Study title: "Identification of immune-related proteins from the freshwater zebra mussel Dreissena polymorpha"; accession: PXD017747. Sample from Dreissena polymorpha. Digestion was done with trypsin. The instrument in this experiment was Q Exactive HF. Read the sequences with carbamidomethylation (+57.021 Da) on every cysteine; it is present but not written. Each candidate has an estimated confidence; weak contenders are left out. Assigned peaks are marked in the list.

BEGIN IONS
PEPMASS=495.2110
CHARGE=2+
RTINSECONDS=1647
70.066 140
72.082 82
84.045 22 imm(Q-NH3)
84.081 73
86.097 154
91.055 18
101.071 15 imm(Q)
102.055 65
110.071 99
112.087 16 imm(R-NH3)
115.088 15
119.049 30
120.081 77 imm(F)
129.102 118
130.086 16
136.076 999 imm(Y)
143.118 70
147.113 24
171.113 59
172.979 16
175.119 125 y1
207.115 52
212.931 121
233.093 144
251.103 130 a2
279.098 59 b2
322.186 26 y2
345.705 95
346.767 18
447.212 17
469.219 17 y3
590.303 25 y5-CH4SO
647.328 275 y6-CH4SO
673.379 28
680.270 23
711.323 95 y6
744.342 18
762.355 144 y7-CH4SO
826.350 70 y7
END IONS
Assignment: YDGGQM[Oxidation]FR (prob. 99%)
Mods: oxidation on M6
Formula: C42H60N12O14S
Precursor mass error: +0.2 ppm
Matched intensity: 58%
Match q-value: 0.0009
Taxon: Dreissena polymorpha
Neutral mass: 988.407 Da
Order not shown by the fragments: G3-Q5